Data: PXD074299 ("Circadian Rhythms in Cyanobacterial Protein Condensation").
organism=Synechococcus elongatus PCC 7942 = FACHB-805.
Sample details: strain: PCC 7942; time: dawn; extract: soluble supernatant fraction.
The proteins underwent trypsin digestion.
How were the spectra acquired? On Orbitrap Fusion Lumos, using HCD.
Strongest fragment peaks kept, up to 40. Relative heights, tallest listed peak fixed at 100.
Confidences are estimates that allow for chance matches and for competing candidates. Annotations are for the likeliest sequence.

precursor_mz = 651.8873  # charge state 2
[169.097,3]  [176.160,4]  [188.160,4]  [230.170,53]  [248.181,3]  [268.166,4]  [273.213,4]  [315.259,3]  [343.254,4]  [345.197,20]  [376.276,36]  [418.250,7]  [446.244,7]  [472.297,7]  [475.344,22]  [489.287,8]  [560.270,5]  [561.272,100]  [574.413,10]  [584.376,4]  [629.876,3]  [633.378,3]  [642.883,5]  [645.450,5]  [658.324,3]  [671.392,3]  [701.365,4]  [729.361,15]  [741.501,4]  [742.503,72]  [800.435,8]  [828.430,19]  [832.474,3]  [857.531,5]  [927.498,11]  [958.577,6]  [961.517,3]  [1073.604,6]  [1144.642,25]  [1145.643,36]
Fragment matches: {"376.276": "y1 +K(tmt)", "475.344": "y2 +V", "574.413": "y3 +V", "645.450": "y4 +A", "742.503": "y5 +P", "857.531": "y6 +D", "958.577": "y7 +T", "345.197": "b1 +(tmt)-D", "446.244": "b2 +T", "561.272": "b3 +D", "658.324": "b4 +P", "729.361": "b5 +A", "828.430": "b6 +V", "927.498": "b7 +V", "418.250": "a2", "701.365": "a5", "800.435": "a6", "642.883": "prec-H2O++", "169.097": "internal PA", "268.166": "internal PAV", "230.170": "tag ion"}
Peptide call: (tmt)-DTDPAVVK(tmt)
Probability correct: 0.99
Calculated monoisotopic mass: 1301.7597 Da
Error: +0.3 ppm
Matched intensity: 76%
Cleavages seen: 7 of 7
Neutral mass: 1301.760 Da
Order not shown by the fragments: none